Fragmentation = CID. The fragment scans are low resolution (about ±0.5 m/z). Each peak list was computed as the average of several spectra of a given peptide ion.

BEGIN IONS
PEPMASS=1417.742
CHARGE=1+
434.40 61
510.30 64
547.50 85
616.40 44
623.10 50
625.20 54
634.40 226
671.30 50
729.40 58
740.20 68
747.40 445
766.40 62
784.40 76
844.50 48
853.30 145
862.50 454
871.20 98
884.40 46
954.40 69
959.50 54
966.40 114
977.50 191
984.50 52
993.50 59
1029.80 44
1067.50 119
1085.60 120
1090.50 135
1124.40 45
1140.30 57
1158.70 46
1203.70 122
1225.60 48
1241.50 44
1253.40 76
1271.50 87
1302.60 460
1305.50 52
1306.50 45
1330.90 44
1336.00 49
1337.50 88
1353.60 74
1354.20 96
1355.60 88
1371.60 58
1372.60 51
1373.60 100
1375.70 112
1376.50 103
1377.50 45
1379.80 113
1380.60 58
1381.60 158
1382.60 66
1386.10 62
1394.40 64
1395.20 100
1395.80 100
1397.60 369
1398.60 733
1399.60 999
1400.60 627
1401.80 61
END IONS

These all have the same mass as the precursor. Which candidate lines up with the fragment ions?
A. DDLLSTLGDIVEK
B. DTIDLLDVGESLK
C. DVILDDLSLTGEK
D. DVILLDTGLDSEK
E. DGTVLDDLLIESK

Best fit: C
A count of matched b and y ions gives 2 for A, 5 for B, 15 for C, 5 for D and 2 for E.

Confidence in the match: 99%
Peak assignments:
mz,ion
1302.60,y12
862.50,y8
747.40,y7
634.40,y6
977.50,y9
853.30,b8-H2O
1090.50,y10
1203.70,y11
1085.60,b10
1067.50,b10-H2O
966.40,b9-H2O
766.40,b7-H2O